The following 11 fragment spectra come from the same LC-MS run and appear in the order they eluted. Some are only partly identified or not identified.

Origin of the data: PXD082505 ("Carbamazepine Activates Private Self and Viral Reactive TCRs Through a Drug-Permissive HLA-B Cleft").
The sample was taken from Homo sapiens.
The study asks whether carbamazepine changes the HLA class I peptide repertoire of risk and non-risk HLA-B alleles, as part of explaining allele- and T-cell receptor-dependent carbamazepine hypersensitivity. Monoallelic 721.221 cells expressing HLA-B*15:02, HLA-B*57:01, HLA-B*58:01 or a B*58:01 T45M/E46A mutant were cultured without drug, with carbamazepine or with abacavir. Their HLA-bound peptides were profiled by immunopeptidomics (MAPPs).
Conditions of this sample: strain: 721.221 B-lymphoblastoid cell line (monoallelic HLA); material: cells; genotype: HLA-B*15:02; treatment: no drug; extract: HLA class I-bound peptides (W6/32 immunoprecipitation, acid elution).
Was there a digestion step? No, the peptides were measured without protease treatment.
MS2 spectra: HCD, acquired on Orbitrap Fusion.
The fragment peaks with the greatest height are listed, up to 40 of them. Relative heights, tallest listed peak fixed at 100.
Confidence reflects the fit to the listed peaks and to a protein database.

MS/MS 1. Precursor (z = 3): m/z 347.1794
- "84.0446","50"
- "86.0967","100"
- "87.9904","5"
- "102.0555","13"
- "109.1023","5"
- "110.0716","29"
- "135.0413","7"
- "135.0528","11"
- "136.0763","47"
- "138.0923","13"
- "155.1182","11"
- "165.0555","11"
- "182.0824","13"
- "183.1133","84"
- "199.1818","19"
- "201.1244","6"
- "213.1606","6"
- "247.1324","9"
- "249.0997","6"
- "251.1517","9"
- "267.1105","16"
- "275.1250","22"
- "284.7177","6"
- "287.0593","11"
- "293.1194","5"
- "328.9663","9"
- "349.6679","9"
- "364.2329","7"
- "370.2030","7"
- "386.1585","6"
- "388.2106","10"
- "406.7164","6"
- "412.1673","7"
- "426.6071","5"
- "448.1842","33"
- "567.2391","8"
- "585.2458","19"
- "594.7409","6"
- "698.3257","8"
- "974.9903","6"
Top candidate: EVILHHEY
Est. probability: 90%
Competing matches: none
Chemical formula: C48H70N12O14
Monoisotopic mass: 1038.5134 Da
Fragment matches: y1 = 182.08, y3 = 448.18, y4 = 585.25, y4 2+ = 293.12, y5 = 698.33, y5 2+ = 349.67, y4-H2O = 567.24, a1 = 102.06, a2 = 201.12, int(VI) = 213.16, int(HH-CO) = 247.13, int(HE-H2O) = 249.10, int(LH) = 251.15, int(HE) = 267.11, int(HH) = 275.13, int(ILH) = 364.23, int(LHH) = 388.21, imm E-H2O = 84.04, imm L/I = 86.10, imm H = 110.07, imm Y = 136.08

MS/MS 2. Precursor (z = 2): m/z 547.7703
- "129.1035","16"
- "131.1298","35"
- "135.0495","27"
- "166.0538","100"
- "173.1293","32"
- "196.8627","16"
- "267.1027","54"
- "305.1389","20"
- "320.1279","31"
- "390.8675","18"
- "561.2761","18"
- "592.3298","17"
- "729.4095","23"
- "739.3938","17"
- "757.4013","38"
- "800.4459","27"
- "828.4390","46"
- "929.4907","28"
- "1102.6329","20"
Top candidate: EQRFPVATM(+15.99)
Est. probability: 90%
Competing matches: none
Chemical formula: C47H75N13O15S
Monoisotopic mass: 1093.5226 Da
Fragment matches: y1 = 166.05, y2 = 267.10, b4 = 561.28, b6 = 757.40, b7 = 828.44, b8 = 929.49, y3-H2O = 320.13, b6-H2O = 739.39, a6 = 729.41, a7 = 800.45

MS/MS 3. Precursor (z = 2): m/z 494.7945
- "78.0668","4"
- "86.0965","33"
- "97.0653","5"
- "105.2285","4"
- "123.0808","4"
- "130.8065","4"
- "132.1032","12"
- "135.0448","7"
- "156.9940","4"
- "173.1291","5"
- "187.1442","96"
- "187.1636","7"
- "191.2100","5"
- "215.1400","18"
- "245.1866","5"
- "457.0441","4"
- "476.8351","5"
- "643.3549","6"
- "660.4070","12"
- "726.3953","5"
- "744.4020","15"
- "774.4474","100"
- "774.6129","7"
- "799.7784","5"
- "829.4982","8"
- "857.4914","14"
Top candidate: TLNARTSIL
Est. probability: 80%
Competing matches: another sequence or form (prob. 20%)
Fragment matches: y1 = 132.10, y2 = 245.19, y6 = 660.41, y7 = 774.45, b2 = 215.14, b7 = 744.40, b8 = 857.49, b7-H2O = 726.40, a2 = 187.14, a8 = 829.50, imm L/I = 86.10

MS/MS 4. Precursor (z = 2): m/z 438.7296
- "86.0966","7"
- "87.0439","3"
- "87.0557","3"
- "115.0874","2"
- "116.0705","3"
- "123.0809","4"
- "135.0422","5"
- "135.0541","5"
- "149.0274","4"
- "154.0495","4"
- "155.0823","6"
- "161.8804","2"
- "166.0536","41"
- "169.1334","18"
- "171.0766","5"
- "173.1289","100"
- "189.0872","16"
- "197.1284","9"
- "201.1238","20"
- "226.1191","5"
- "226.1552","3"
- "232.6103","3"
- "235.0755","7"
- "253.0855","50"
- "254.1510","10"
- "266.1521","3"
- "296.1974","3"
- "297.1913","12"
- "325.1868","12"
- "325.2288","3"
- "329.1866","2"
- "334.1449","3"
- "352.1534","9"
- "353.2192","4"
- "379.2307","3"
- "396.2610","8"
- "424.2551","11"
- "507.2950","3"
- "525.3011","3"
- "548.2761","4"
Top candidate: SLAGPVVSM(+15.99)
Est. probability: 90%
Competing matches: none
Chemical formula: C37H65N9O13S
Monoisotopic mass: 875.4423 Da
Fragment matches: y1 = 166.05, y2 = 253.09, y3 = 352.15, y5 = 548.28, b2 = 201.12, b4 = 329.19, b6 = 525.30, y2-CH4SO = 189.09, y2-H2O = 235.08, y3-H2O = 334.14, b3-H2O = 254.15, b6-H2O = 507.30, a2 = 173.13, int(GP) = 155.08, int(PV-CO) = 169.13, int(PV) = 197.13, int(AGP) = 226.12, int(PVV) = 296.20, int(AGPV) = 325.19, int(GPVV) = 353.22, imm L/I = 86.10

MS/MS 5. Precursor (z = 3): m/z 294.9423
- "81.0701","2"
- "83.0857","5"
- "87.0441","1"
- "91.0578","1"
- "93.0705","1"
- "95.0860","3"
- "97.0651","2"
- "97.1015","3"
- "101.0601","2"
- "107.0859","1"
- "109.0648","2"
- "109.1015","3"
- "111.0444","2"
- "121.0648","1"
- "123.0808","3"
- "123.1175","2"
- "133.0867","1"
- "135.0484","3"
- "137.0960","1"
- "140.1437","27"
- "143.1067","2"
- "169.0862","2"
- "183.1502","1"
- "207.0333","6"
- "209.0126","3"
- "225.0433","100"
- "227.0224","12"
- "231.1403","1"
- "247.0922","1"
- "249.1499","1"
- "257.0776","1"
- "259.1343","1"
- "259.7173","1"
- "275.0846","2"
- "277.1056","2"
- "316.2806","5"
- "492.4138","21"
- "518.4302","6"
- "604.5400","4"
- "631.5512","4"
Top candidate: not identified

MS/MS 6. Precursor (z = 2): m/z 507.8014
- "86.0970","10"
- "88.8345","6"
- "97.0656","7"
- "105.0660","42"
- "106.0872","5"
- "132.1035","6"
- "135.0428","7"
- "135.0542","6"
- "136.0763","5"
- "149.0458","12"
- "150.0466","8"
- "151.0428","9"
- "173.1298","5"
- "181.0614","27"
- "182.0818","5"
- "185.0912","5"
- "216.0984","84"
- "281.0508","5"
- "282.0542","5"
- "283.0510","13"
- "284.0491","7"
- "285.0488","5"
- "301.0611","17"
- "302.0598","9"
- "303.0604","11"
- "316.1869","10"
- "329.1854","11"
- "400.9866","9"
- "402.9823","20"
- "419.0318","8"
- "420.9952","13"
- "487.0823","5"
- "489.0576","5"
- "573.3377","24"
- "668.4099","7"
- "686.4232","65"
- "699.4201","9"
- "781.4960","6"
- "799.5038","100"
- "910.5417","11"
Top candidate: SQILRTPSL
Est. probability: 90%
Competing matches: none
Chemical formula: C44H79N13O14
Monoisotopic mass: 1013.5869 Da
Fragment matches: y1 = 132.10, y3 = 316.19, y5 = 573.34, y6 = 686.42, y7 = 799.50, b2 = 216.10, b3 = 329.19, b6 = 699.42, y6-H2O = 668.41, y7-H2O = 781.50, y8-NH3 = 910.54, int(PS) = 185.09, imm L/I = 86.10

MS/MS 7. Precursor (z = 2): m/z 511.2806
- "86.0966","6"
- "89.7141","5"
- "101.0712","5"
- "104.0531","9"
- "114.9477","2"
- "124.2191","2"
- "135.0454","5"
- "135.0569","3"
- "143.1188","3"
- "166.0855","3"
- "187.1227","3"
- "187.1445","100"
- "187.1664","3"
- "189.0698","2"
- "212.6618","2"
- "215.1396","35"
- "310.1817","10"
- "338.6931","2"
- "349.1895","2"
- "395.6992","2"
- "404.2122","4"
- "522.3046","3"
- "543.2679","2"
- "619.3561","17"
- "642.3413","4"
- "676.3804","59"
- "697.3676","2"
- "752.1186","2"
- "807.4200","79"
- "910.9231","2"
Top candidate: TLMGPTRVF
Est. probability: 95%
Competing matches: none
Chemical formula: C46H76N12O12S
Monoisotopic mass: 1020.5426 Da
Fragment matches: y1 = 166.09, y4 = 522.30, y5 = 619.36, y5 2+ = 310.18, y6 = 676.38, y6 2+ = 338.69, y7 = 807.42, y7 2+ = 404.21, b2 = 215.14, y7-NH3 2+ = 395.70, a2 = 187.14, int(MG) = 189.07, imm L/I = 86.10, imm M = 104.05

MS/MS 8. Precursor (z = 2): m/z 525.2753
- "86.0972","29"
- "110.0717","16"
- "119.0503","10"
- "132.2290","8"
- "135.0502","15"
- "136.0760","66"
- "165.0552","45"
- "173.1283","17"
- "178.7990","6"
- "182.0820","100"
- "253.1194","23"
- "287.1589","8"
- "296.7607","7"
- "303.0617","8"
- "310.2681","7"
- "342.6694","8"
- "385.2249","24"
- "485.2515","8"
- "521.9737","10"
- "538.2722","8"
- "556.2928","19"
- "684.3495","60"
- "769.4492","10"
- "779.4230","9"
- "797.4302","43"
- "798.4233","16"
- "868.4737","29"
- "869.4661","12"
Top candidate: SLFHAQLAY
Est. probability: 95%
Competing matches: none
Chemical formula: C50H72N12O13
Monoisotopic mass: 1048.5342 Da
Fragment matches: y1 = 182.08, y2 = 253.12, b4 = 485.25, b5 = 556.29, b6 = 684.35, b7 = 797.43, b8 = 868.47, b5-H2O = 538.27, b7-H2O = 779.42, a2 = 173.13, imm L/I = 86.10, imm H = 110.07, imm Y = 136.08

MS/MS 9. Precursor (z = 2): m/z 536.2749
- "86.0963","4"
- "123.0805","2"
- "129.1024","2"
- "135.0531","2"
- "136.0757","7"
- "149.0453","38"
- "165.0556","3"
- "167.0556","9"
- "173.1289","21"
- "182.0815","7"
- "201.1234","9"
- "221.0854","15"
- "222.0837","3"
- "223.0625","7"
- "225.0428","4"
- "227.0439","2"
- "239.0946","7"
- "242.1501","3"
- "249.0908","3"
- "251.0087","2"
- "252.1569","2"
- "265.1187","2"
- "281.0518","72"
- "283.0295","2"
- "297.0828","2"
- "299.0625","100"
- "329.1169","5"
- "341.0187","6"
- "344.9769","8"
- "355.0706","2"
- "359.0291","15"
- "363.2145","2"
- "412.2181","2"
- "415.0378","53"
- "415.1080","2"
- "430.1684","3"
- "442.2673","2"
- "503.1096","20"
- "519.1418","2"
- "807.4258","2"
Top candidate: TVIQSLTM(+15.99)Y
Est. probability: 85%
Competing matches: another sequence or form (prob. 15%)
Chemical formula: C47H78N10O16S
Monoisotopic mass: 1070.5318 Da
Fragment matches: y1 = 182.08, y2 = 329.12, y3 = 430.17, b2 = 201.12, b4 = 442.27, y2-CH4SO = 265.12, y7-CH4SO = 807.43, a2 = 173.13, imm L/I = 86.10, imm Y = 136.08

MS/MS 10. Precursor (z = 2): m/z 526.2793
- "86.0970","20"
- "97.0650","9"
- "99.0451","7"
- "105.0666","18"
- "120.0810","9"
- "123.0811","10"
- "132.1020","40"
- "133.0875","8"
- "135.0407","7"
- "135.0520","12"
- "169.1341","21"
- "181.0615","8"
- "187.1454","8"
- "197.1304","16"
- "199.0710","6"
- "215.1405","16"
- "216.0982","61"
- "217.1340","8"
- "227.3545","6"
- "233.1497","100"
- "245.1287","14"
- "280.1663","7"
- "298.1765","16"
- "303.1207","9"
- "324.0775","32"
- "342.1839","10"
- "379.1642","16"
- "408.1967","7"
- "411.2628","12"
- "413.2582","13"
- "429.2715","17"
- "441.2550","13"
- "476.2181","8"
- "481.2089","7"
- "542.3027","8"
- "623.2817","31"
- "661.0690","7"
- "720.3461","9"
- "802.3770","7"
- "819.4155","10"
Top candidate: SQYPFPVTL
Est. probability: 98%
Competing matches: none
Chemical formula: C51H74N10O14
Monoisotopic mass: 1050.5386 Da
Fragment matches: y1 = 132.10, y2 = 233.15, y4 = 429.27, b2 = 216.10, b3 = 379.16, b4 = 476.22, b5 = 623.28, b6 = 720.35, b7 = 819.42, y2-H2O = 215.14, y4-H2O = 411.26, b2-NH3 = 199.07, b7-NH3 = 802.38, int(PV-CO) = 169.13, int(PV) = 197.13, int(PF-CO) = 217.13, int(PF) = 245.13, int(PVT-H2O) = 280.17, int(PVT) = 298.18, int(PFP) = 342.18, imm L/I = 86.10, imm F = 120.08

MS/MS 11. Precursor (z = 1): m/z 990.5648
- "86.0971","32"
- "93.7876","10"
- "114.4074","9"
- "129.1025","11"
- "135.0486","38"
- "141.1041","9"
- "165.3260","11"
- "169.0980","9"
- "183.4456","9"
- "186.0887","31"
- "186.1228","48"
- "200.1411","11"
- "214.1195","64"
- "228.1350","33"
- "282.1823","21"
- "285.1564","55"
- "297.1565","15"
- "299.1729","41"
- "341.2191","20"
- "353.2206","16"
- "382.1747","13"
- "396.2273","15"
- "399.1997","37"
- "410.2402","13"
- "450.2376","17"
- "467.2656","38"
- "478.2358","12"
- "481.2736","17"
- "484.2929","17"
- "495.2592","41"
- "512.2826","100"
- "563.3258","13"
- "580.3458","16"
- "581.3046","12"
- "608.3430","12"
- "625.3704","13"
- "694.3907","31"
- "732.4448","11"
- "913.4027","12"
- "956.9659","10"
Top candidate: NVANLISIF
Est. probability: 90%
Competing matches: none
Chemical formula: C46H75N11O13
Monoisotopic mass: 989.5546 Da
Fragment matches: b2 = 214.12, b3 = 285.16, b4 = 399.20, b5 = 512.28, b6 = 625.37, b4-NH3 = 382.17, b5-NH3 = 495.26, b6-NH3 = 608.34, b7-H2O = 694.39, a2 = 186.12, a5 = 484.29, int(AN) = 186.09, int(NL-CO) = 200.14, int(NL) = 228.14, int(ANL) = 299.17, int(NLI) = 341.22, imm L/I = 86.10